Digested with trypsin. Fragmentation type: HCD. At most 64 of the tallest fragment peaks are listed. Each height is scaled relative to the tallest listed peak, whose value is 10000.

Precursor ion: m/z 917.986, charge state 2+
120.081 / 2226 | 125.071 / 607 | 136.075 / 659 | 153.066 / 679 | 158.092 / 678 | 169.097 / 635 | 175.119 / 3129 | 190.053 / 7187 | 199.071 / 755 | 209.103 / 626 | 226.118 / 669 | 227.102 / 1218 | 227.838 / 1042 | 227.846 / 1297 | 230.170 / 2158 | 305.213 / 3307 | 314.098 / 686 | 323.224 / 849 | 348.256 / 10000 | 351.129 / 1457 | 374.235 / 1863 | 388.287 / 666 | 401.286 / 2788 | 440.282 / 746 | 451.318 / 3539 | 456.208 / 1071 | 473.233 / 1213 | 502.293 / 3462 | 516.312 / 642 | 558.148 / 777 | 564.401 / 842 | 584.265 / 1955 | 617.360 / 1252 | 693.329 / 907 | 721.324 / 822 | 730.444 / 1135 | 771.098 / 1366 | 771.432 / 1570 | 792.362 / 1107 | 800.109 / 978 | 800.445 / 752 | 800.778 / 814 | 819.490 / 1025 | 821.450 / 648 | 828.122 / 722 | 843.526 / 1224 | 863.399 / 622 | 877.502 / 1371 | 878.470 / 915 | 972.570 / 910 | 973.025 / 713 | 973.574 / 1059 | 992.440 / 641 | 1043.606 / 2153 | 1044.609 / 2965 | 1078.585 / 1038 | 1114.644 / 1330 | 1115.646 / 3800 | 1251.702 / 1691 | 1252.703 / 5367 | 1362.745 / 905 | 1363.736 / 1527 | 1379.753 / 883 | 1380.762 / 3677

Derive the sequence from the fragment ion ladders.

The precursor ion (m/z 917.986, charge 2+) has a neutral mass of 1833.957 Da.

y ladder from the C-terminus, baseline water + proton = 19.018:
y1 175.119: +156.101 = R
y3 401.286: +226.167 = a mass that would fit L/I + L/I
y4 516.312: +115.026 = D
y5 617.360: +101.048 = T
y6 730.444: +113.084 = L/I
y7 843.526: +113.082 = L/I
y8 972.570: +129.044 = E
y9 1043.606: +71.036 = A
y10 1114.644: +71.038 = A
y11 1251.702: +137.058 = H
y12 1379.753: +128.051 = Q
Delta mass, final y ion to intact peptide (MH+): 455.21 = C(+47.98) with the terminal +304.21

Here is the b series, read from the N-terminus and starting from a proton (1.007):
b1 456.208: +455.201 = C(+47.98) with the terminal +304.21
b2 584.265: +128.057 = Q
b3 721.324: +137.059 = H
b4 792.362: +71.038 = A
b5 863.399: +71.037 = A
b6 992.440: +129.041 = E

Reading, N- to C-terminus: (+304.21)-C(+47.98)QHAAELLTD[226.167]R (unresolved stretches are given as masses). I and L are not distinguished.

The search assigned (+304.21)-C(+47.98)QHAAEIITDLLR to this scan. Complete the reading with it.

LL weighs 226.168, for the gap of 226.167.
Total: 1833.958 Da calculated, 1833.957 Da from the precursor.

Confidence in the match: fairly high
Explained peaks: 158.092 (y1-NH3), 175.119 (y1), 305.213 (tag ion), 401.286 (y3), 456.208 (b1), 516.312 (y4), 584.265 (b2), 617.360 (y5), 693.329 (a3), 721.324 (b3), 730.444 (y6), 792.362 (b4), 843.526 (y7), 863.399 (b5), 972.570 (y8), 973.574 (y8 M+1), 992.440 (b6), 1043.606 (y9), 1114.644 (y10), 1251.702 (y11), 1362.745 (y12-NH3), 1379.753 (y12)